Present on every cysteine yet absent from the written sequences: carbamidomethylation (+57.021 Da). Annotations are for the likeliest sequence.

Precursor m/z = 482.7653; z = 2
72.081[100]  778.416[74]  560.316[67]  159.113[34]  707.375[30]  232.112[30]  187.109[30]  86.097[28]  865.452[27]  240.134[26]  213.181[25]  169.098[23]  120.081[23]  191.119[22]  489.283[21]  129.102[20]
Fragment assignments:
mz,ion
72.081,immonium V
778.416,y7
560.316,y5
159.113,a2
707.375,y6
187.109,b2
86.097,immonium L/I
865.452,y8
240.134,b3-18
169.098,b2-18
120.081,immonium F
489.283,y4
Possible identities:
  VSAFASLNR 0.99
Modified residues: none; Mass error: +2.3 ppm; Explained intensity: 83%; Bond coverage: 5 of 8; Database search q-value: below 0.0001; Order not shown by the fragments: S6-R9

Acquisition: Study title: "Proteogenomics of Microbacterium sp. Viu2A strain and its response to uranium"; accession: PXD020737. Organism of origin: Microbacterium sp. Sample details: strain: Viu2A. The digesting enzyme was trypsin. Mass spectrometer used: Q Exactive HF.